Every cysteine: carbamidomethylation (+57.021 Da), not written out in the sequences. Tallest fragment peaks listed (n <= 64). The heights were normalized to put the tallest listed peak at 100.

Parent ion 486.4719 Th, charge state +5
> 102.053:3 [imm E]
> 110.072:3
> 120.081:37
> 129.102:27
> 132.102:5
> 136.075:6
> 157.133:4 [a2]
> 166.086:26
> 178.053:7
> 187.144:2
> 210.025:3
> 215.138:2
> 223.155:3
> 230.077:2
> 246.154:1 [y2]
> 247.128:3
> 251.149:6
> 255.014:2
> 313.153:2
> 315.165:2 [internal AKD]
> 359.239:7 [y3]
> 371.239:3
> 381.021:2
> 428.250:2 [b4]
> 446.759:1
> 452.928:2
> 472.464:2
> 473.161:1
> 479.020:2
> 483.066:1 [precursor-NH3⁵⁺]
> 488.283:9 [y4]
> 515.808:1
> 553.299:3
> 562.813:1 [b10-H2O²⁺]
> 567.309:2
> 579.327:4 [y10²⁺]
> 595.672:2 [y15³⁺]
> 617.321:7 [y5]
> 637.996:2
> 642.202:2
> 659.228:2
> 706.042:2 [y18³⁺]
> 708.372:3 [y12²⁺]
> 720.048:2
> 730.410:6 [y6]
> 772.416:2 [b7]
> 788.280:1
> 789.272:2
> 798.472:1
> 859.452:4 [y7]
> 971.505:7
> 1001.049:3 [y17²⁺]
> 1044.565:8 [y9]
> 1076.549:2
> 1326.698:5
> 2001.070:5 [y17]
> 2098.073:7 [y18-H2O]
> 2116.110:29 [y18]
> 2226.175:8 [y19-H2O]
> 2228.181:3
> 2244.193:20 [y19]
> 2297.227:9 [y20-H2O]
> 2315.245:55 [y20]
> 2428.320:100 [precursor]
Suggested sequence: LAKDSEKLKEEIGKELEELRA - very high
Calculated mass: 2427.3221 Da | Precursor error: +0.4 ppm | Share of listed intensity explained: 62% | Backbone bonds with an ion: 15 of 20 | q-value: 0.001 | From protein: Apolipoprotein A-IV (APOA4, P06727) | Residues: 91-111 | Protein's organism: Homo sapiens | Precursor neutral mass: 2427.323 Da | Order taken from the database: S5-E6, L8-K9, G13-K14, R20-A21

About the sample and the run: Sample origin: Homo sapiens. Experimental condition: material: serum. The experiment did not involve protease digestion of the sample. The spectra were recorded on Q Exactive.